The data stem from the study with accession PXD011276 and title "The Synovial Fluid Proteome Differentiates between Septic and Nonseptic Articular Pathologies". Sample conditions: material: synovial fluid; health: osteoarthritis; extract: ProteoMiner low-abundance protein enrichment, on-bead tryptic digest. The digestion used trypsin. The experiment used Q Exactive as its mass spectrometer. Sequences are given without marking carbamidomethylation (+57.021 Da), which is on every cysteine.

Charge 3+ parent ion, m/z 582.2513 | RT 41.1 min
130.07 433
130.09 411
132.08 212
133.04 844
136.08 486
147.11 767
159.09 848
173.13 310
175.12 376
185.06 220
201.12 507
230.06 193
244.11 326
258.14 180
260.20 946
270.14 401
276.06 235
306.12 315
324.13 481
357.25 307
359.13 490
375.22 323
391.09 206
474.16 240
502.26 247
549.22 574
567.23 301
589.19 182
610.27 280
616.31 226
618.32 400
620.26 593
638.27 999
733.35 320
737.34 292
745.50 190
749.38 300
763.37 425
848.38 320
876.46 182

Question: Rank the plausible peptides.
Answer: EGHWGAVCDDGWDIK
Estimated probability: 99%
Alternative assignments: none close

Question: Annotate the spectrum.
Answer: 147.11 = y1, 260.20 = y2, 375.22 = y3, 618.32 = y5, 733.35 = y6, 848.38 = y7, 324.13 = b3, 567.23 = b5, 638.27 = b6, 737.34 = b7, 130.09 = y1-NH3, 306.12 = b3-H2O, 549.22 = b5-H2O, 620.26 = b6-H2O, 610.27 = a6, 244.11 = internal-WG, 276.06 = internal-CD, 359.13 = internal-DGW, 391.09 = internal-CDD, 474.16 = internal-DDGW, 133.04 = imm C(cam), 159.09 = imm W

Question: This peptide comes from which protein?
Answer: CD5 molecule like (CD5L, A0A9L0TP99), residues 84 to 98.